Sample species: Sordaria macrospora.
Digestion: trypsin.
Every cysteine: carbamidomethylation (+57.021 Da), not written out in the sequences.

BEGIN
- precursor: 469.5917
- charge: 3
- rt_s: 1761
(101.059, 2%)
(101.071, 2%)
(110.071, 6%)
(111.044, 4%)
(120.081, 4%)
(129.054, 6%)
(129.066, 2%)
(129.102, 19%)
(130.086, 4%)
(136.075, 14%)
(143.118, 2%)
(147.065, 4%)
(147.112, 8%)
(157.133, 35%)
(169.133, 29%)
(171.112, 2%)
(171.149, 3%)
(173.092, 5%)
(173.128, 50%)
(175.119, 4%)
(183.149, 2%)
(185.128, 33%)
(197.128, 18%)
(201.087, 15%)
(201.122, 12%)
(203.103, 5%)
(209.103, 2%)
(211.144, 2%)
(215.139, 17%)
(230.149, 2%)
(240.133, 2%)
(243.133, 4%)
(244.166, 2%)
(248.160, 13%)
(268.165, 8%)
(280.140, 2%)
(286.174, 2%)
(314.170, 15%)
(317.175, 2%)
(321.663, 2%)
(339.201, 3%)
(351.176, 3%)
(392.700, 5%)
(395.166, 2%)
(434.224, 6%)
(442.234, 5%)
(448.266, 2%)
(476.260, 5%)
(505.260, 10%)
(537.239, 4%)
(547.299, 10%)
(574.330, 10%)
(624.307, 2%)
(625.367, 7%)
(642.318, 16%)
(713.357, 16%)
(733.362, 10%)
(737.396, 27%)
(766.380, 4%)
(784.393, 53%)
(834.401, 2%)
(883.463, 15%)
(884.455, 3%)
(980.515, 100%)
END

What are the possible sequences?
* LAELPVAAHAGETK (near certain)

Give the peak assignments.
101.071 is internal-AG-CO, 110.071 is immonium H, 129.066 is internal-AG, 129.102 is y1-H2O, 130.086 is y1-NH3, 143.118 is internal-VA-CO, 147.112 is y1, 157.133 is a2, 169.133 is internal-PV-CO, 171.112 is internal-VA, 173.092 is internal-AE-CO, 183.149 is internal-LP-CO, 185.128 is b2, 197.128 is internal-PV, 201.087 is internal-AE, 209.103 is y4-NH3++, 211.144 is internal-LP, 215.139 is internal-EL-CO, 230.149 is y2-H2O, 243.133 is internal-EL, 248.160 is y2, 268.165 is internal-PVA, 280.140 is internal-AAH, 286.174 is a3, 314.170 is b3, 321.663 is y6++, 339.201 is internal-PVAA, 351.176 is internal-AAHA, 392.700 is y8++, 395.166 is internal-HAGE, 434.224 is y4, 442.234 is y9++, 476.260 is internal-PVAAH, 505.260 is y5, 547.299 is y11++, 624.307 is y6-H2O, 642.318 is y6, 713.357 is y7, 766.380 is y8-H2O, 784.393 is y8, 883.463 is y9, 980.515 is y10

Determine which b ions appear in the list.
b2 and b3.